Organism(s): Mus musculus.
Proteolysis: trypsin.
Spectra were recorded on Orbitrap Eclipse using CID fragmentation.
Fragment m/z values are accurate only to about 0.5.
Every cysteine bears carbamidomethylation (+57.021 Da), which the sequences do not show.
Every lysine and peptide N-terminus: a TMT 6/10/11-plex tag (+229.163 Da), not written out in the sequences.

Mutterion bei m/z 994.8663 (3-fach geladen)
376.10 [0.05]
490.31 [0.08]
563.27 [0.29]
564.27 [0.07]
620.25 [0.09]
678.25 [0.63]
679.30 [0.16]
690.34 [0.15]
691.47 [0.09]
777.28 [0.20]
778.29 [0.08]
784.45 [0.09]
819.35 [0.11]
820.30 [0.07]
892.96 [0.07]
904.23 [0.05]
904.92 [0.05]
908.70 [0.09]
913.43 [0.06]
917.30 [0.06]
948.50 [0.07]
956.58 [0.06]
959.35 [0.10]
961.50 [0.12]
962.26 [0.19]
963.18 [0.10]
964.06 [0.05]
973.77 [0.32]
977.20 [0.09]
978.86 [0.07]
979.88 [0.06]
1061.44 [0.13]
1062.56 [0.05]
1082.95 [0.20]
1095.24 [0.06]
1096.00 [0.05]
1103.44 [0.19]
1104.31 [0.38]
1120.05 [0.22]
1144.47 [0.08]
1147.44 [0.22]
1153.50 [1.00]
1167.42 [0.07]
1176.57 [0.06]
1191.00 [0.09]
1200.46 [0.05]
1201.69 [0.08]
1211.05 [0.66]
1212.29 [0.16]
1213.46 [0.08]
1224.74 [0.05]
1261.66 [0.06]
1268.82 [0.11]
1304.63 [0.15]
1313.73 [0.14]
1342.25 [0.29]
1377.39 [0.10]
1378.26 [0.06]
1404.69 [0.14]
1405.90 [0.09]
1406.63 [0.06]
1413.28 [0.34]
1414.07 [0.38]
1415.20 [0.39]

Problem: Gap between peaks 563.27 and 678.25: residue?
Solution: The gap amounts to 114.98; the matching residue is aspartate (D) at residue mass 115.03.

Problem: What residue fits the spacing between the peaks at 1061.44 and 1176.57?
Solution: With a residue mass of 115.03, aspartate (D) matches the gap of 115.13.

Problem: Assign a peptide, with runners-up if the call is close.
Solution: {"AFDDVPVVQIYSSRDLEESINK": 0.99}

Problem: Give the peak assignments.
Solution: 376.10 y1, 490.31 y2, 563.27 b3, 564.27 b3 13C, 678.25 b4, 679.30 b4 13C, 690.34 y4, 777.28 b5, 778.29 b5 13C, 819.35 y5, 820.30 y5 13C, 948.50 y6, 961.50 b15++, 1061.44 y7, 1062.56 y7 13C, 1082.95 b17++, 1103.44 y17++, 1147.44 b18++, 1153.50 y18++, 1176.57 y8, 1191.00 b19++, 1200.46 b9, 1201.69 y19-H2O++, 1211.05 y19++, 1304.63 b21++, 1313.73 b10

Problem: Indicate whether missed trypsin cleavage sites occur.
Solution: 1 missed: after R14.

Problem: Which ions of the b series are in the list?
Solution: b3, b4, b5, b9, b10, b15, b17, b18, b19 and b21.

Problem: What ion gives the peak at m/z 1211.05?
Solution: m/z 1211.05 is identified as y19++, representing the last 19 residues (DVPVVQIYSSRDLEESINK), charge 2+.

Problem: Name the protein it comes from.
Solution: CLIP-associating protein 1 (Clasp1, Q80TV8), residues 305 to 326.